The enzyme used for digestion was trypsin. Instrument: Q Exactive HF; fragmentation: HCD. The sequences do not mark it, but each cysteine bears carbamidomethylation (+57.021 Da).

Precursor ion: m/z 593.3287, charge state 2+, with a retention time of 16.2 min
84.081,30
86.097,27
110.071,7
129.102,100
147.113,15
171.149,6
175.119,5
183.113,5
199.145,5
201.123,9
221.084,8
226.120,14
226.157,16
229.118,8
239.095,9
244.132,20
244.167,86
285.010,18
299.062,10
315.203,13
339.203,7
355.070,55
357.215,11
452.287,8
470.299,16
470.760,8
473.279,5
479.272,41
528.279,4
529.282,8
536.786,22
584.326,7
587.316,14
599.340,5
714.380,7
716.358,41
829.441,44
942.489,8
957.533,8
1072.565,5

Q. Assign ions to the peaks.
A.
  84.08 immonium K-NH3
  86.10 immonium L/I
  129.10 y_1-H2O
  147.11 y_1
  201.12 a_2
  226.16 y_2-H2O
  229.12 b_2
  244.13 DK internal
  244.17 y_2
  315.20 y_3
  339.20 b_3-H2O
  357.22 b_3
  452.29 b_4-H2O
  470.30 b_4
  470.76 y_9-NH3 2+
  479.27 y_9 2+
  536.79 y_10 2+
  584.33 precursor-H2O 2+
  587.32 y_6
  599.34 b_5
  716.36 y_7
  829.44 y_8
  942.49 b_9
  957.53 y_9
  1072.57 y_10

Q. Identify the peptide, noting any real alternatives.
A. LDKLENSAAPK 99%